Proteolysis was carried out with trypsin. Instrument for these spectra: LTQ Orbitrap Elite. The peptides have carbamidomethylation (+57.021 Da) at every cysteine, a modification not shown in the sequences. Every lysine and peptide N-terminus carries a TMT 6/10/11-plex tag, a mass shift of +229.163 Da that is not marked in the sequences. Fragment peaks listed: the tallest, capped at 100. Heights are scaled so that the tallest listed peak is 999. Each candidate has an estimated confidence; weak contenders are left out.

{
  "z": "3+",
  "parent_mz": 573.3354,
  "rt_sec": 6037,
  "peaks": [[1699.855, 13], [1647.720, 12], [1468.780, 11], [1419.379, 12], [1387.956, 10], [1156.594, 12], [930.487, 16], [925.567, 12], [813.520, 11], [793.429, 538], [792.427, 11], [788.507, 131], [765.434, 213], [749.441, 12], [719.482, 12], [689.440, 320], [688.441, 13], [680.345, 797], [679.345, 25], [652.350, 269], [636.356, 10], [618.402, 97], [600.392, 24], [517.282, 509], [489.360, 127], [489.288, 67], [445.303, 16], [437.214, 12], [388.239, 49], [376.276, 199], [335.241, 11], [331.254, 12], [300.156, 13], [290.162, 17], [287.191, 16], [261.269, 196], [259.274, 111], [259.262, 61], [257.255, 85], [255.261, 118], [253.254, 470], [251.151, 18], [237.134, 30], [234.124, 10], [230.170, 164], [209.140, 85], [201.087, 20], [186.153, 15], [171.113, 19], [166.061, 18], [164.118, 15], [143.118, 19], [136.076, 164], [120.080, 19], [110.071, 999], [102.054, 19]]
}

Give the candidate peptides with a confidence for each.
GTEYLHVAEIK
Confidence: confident, 99%
Also possible: none close

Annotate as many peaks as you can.
110.071 -> imm H | 680.345 -> b4 | 793.429 -> b5 | 517.282 -> b3 | 689.440 -> y4 | 652.350 -> a4 | 765.434 -> a5 | 376.276 -> y1 | 136.076 -> imm Y | 230.170 -> tag ion | 788.507 -> y5 | 489.360 -> y2 | 618.402 -> y3 | 209.140 -> internal HV-CO | 489.288 -> a3 | 388.239 -> b2 | 237.134 -> internal HV | 600.392 -> y3-H2O | 201.087 -> internal AE | 171.113 -> internal VA | 143.118 -> internal VA-CO | 102.054 -> imm E | 251.151 -> internal LH | 287.191 -> b1 | 930.487 -> b6 | 300.156 -> internal VAE | 925.567 -> y6 | 437.214 -> internal HVAE

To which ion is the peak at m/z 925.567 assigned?
m/z 925.567 is due to y6, that is, the last 6 residues (HVAEIK), charge 1+.

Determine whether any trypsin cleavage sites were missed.
Zero.